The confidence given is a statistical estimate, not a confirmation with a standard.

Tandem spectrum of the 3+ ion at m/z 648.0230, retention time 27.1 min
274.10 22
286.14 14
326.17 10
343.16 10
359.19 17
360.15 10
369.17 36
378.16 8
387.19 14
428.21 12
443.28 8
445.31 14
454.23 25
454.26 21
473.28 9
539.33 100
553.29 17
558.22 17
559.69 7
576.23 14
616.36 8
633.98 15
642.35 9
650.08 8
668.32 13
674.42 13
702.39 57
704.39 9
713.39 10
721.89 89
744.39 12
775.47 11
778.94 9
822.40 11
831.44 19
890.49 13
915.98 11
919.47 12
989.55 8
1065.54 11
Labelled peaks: 445.31 y4 | 674.42 y6 | 775.47 y7 | 890.49 y8 | 989.55 y9 | 721.89 y13²⁺ | 286.14 b3 | 387.19 b4 | 713.39 y13-NH3²⁺ | 369.17 b4-H2O | 359.19 a4 | 642.35 p-NH3³⁺ | 274.10 internal GDT | 326.17 internal IPD | 343.16 internal QVD | 454.23 internal PDLQ | 553.29 internal PDLQV | 668.32 internal PDLQVD
First choice: IGDTIPDLQVDTTQGKIK
Probability: 90%
Modifications: none
Theoretical neutral mass: 1941.0419 Da
Precursor error: +2.7 ppm
Matched intensity: 47%
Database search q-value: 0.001
Precursor neutral mass: 1941.047 Da
Residues the ladder does not order: I1-D3, P6-Q9, T13-Q14, G15-K18

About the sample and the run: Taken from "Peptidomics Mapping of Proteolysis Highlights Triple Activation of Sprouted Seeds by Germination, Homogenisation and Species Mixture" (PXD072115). Instrument: timsTOF Pro.